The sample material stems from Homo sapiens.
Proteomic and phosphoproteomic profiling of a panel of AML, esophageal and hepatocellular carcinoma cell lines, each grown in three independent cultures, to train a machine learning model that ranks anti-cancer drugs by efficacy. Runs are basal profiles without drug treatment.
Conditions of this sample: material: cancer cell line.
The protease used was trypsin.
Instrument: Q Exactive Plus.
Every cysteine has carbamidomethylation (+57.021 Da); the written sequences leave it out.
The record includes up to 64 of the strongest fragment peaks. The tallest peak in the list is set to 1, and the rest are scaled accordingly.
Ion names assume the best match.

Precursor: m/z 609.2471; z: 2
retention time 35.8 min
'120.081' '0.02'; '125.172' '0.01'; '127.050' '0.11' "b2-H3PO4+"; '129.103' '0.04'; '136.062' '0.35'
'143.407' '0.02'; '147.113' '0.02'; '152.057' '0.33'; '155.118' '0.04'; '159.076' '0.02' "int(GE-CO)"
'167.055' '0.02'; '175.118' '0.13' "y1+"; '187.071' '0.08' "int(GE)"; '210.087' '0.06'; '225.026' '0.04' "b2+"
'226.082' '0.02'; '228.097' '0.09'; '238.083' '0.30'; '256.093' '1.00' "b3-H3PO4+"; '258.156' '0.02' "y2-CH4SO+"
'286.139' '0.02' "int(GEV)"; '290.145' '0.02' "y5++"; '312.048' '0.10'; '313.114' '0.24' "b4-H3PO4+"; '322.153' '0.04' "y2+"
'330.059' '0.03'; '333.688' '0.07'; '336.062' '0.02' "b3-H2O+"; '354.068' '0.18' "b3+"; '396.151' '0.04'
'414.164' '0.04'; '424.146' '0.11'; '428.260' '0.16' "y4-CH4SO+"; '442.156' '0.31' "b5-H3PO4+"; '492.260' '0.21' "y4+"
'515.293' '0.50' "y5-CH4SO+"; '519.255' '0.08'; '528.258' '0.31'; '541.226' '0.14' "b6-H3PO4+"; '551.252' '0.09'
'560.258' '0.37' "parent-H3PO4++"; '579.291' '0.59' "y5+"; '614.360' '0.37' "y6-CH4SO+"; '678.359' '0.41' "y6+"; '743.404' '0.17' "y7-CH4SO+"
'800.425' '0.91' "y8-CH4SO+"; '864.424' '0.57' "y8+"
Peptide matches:
1. S[Phospho]GEGEVSGLM[Oxidation]R, firm
Elemental formula: C44H77N14O22PS
Monoisotopic mass: 1216.4795 Da
Explained intensity: 75%
Bonds covered: 7 of 10
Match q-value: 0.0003
Protein match: Transcription intermediary factor 1-beta (TRIM28, Q13263)
Organism: Homo sapiens
Precursor neutral mass: 1216.480 Da
Stretches of unproven order: S1-G2, G4-E5, G8-L9